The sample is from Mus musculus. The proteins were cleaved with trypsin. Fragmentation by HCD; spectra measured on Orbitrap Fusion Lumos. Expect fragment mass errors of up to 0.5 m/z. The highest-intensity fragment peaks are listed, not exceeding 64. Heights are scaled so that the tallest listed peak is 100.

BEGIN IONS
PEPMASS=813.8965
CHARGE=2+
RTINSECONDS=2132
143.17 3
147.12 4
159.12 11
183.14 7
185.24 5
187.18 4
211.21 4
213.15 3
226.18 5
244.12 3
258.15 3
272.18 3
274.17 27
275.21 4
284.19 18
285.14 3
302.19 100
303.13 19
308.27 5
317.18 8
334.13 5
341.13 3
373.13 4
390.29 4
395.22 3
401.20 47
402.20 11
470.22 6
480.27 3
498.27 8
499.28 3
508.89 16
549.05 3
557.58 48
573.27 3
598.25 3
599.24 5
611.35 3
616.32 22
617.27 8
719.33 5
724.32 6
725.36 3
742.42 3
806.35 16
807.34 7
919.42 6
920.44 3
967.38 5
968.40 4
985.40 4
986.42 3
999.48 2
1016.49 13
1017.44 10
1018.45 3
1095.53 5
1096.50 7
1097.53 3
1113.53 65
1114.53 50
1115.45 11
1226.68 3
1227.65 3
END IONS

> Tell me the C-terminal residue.
K (lysine).

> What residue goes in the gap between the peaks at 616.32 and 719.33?
A residue mass of 103.01, that of cysteine (C), matches the observed gap of 103.01.

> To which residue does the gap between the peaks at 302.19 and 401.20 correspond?
Delta = 99.01; match: valine (V) (residue mass 99.07).

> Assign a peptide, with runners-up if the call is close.
DWVIPPISCPENEK 0.99

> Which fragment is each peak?
302.19 is b2+; 1113.53 is y10+; 1114.53 is y10+ isotope; 557.58 is y10++; 401.20 is b3+; 274.17 is a2+; 616.32 is y5+; 284.19 is b2-H2O+; 508.89 is y9++; 806.35 is y7+; 1016.49 is y9+; 159.12 is imm(W); 402.20 is b3+ isotope; 1017.44 is y9+ isotope; 617.27 is y5+ isotope; 807.34 is y7+ isotope; 1096.50 is y10-NH3+; 919.42 is y8+; 719.33 is y6+; 599.24 is y5-NH3+; 1095.53 is y10-H2O+; 390.29 is y3+; 147.12 is y1+; 1097.53 is y10-NH3+ isotope; 1226.68 is y11+; 1227.65 is y11+ isotope; 598.25 is y5-H2O+; 920.44 is y8+ isotope; 258.15 is y2-H2O+; 611.35 is b5+; 999.48 is y9-NH3+